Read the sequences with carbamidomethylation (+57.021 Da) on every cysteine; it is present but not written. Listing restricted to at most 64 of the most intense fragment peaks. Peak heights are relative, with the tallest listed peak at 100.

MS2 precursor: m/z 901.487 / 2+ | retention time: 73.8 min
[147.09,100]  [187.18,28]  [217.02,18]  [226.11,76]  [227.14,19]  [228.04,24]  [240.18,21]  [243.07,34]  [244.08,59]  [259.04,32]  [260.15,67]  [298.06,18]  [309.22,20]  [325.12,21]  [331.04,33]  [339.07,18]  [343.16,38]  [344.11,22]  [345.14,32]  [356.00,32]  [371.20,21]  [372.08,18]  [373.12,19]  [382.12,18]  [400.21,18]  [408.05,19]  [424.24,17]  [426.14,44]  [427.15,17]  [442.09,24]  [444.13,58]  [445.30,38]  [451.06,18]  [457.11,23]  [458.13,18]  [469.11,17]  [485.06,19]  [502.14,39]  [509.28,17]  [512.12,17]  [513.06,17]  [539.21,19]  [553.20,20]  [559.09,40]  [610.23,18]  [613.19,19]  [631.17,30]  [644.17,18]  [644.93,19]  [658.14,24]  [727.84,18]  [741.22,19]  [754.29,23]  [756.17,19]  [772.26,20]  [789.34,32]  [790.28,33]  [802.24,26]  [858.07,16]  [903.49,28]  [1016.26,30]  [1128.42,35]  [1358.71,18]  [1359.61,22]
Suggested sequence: TDKVDVQNLSAEELLK
Conf.: 99%
Modifications: none
Backbone bonds with an ion: 12 of 15
From protein: Uncharacterized protein ORF124 (ORF124, F1D1E7)
Observed mass: 1800.959 Da
Peptide ends: one end was not made by the enzyme
Fragment ions:
147.09: y1
217.02: b2
260.15: y2
345.14: b3
373.12: y3
426.14: b4-18
444.13: b4
502.14: y4
559.09: b5
613.19: y5-18 or y11-18^2
631.17: y5
658.14: b6
789.34: y7
1016.26: y9
1358.71: y12

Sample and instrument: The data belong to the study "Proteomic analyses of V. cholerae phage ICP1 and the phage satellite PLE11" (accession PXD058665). Species in the dataset: Vibrio cholerae O1 biovar El Tor str. N16961 and Vibrio phage ICP1_2006_E. Sample details: strain: ICP1_2006_Dha_E deltaCRISPR deltacas2-3; material: purified ICP1 virions; genotype: PLE-negative host; treatment: infection with ICP1_2006_Dha_E deltaCRISPR deltacas2-3 at MOI 2.5. Digestion was done with trypsin. Run on Orbitrap Fusion Lumos, fragmented with HCD. Expect fragment mass errors of up to 0.5 m/z.